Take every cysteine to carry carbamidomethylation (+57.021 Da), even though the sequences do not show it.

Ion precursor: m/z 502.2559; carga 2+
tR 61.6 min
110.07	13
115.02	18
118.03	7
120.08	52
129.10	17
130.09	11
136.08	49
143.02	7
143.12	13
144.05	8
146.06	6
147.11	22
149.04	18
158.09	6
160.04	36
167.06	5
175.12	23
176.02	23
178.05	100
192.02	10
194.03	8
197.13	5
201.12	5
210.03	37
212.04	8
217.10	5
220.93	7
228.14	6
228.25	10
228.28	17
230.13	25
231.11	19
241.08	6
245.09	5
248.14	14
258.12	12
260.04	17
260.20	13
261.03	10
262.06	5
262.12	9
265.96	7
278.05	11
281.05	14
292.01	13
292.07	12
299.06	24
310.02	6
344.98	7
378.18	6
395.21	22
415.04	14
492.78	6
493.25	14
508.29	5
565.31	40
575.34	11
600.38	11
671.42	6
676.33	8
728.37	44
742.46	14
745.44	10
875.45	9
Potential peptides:
#1 QFYGIYGR [almost certain]
Elemental formula: C48H66N12O12
Theoretical neutral mass: 1002.4923 Da
Precursor mass error: +4.9 ppm
Matched intensity: 29%
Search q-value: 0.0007
Observed mass: 1002.497 Da
Order not fixed by the main ion series: Y6-G7
Marked peaks:
* 120.08 = imm(F)
* 136.08 = imm(Y)
* 728.37 = y6
* 565.31 = y5
* 175.12 = y1
* 395.21 = y3
* 248.14 = a2
* 493.25 = prec-H2O++
* 258.12 = b2-H2O
* 875.45 = y7
* 378.18 = y3-NH3
* 158.09 = y1-NH3
* 508.29 = y4

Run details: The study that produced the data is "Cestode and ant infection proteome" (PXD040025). The sample originates from Temnothorax nylanderi. Cleavage enzyme: trypsin. The measurements used Q Exactive HF as the mass spectrometer and HCD for fragmentation.